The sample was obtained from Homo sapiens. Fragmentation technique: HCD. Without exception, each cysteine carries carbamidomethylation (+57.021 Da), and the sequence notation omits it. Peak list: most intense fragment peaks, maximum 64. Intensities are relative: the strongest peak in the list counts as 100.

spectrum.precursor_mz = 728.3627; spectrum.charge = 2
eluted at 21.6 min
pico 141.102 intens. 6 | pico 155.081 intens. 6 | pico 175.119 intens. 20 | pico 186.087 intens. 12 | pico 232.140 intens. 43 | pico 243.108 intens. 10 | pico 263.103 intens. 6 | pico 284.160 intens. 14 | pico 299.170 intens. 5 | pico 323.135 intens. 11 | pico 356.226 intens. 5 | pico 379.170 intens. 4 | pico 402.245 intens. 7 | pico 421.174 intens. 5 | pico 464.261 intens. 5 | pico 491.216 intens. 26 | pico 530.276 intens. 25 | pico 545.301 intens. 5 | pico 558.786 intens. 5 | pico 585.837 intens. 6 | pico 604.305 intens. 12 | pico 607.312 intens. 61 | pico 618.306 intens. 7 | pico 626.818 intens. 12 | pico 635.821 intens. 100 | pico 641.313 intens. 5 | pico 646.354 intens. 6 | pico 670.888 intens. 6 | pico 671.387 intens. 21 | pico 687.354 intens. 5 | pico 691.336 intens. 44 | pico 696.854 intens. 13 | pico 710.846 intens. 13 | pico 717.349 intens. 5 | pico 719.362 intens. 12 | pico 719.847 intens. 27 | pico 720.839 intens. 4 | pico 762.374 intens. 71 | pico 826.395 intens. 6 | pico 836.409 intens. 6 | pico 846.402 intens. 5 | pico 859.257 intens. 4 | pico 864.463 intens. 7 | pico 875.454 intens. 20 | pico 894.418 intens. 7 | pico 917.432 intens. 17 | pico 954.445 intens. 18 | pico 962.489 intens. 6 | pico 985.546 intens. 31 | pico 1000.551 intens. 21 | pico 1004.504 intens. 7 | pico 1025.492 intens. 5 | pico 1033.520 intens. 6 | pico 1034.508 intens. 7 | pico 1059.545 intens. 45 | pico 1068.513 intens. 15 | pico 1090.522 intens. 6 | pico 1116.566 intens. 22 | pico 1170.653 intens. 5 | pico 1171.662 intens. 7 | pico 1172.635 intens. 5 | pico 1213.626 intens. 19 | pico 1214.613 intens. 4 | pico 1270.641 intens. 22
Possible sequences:
1. GQGPGPSIASLGSDGR: near certain
PTMs: none
Calculated monoisotopic mass: 1454.7114 Da
Precursor mass error: -0.4 ppm
Explained intensity: 65%
Bonds covered: 12 of 15
Protein: Integrator complex assembly factor WDR73 (WDR73, Q6P4I2)
Species: Homo sapiens
Annotated peaks: y1 +R = 175.12; y2 +G = 232.14; y5 +GSD = 491.22; y6 +L = 604.31; y7 +S = 691.34; y8 +A = 762.37; y9 +I = 875.45; y10 +S = 962.49; y11 +P = 1059.55; y11²⁺ = 530.28; y12 +G = 1116.57; y12²⁺ = 558.79; y13 +P = 1213.63; y13²⁺ = 607.31; y14 +G = 1270.64; y14²⁺ = 635.82; b2 +GQ = 186.09; b3 +G = 243.11; y14-H2O²⁺ = 626.82; b4-NH3 = 323.14; b5-H2O = 379.17; prec-H2O²⁺ = 719.36; prec-NH3²⁺ = 719.85; internal GP = 155.08